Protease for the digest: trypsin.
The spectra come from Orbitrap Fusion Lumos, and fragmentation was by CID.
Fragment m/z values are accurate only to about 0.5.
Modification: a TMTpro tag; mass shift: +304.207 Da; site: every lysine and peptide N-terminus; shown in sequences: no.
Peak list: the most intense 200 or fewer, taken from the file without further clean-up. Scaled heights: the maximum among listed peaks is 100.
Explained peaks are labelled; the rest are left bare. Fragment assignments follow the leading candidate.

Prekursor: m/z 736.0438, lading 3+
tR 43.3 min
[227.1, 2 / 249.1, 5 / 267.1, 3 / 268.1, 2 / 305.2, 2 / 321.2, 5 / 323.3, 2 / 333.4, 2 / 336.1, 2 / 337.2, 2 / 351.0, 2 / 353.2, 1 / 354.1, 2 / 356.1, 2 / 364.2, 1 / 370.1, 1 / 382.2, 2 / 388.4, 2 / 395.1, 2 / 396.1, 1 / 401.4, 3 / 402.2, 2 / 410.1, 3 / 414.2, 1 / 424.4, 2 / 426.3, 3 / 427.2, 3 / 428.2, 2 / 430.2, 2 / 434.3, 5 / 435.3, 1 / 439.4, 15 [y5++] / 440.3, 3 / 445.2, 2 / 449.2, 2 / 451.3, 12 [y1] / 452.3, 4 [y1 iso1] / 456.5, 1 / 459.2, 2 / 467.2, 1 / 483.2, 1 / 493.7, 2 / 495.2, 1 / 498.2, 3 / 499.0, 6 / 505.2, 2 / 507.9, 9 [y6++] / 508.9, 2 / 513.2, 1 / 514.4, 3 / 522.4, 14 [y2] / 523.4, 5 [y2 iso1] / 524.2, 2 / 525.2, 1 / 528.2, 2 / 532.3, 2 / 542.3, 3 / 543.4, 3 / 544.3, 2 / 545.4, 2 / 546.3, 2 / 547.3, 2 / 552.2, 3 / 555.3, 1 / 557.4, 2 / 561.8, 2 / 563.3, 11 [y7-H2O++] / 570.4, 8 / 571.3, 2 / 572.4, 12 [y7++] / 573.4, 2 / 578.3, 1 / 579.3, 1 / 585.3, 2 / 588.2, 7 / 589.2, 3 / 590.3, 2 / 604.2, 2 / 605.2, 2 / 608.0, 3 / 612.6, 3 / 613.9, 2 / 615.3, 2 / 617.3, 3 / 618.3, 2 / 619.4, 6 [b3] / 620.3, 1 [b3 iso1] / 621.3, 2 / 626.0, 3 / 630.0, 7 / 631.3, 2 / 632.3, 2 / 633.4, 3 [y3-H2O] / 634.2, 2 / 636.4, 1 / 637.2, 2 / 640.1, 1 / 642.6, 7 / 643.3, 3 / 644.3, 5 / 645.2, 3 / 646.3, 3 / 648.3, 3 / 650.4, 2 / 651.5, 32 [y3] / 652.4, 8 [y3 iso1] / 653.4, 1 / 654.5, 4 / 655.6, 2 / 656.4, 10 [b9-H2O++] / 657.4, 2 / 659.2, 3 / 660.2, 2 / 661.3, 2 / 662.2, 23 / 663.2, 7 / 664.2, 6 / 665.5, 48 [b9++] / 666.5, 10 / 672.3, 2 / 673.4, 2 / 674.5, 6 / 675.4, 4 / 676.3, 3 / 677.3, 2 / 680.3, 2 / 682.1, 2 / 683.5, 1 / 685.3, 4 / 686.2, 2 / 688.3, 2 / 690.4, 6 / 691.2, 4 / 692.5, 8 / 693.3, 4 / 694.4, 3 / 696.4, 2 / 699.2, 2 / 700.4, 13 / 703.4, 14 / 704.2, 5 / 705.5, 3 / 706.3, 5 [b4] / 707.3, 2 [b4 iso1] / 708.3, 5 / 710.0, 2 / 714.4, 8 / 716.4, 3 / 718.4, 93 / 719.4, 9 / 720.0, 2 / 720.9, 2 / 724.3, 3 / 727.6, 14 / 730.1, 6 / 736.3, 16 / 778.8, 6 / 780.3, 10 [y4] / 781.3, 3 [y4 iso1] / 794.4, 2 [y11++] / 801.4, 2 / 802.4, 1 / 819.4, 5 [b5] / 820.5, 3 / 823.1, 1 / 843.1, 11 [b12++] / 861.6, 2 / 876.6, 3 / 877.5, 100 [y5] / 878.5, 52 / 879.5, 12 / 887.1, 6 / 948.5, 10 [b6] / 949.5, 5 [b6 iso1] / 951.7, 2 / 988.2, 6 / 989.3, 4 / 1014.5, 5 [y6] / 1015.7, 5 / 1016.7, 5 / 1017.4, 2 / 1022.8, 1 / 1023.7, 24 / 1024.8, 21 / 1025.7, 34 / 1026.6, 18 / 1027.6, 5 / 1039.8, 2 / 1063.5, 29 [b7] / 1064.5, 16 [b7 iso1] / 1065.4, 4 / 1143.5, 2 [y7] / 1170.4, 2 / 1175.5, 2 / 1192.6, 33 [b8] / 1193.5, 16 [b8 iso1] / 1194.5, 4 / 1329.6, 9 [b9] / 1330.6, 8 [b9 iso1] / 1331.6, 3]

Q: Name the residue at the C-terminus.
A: That is lysine (K).

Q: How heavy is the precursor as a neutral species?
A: Applying (m/z − 1.00728) × 3 yields 2205.110 Da.

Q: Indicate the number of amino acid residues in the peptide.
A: It contains 14 residues.

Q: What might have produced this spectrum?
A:
#1 EANSIEDEHPEEAK	0.99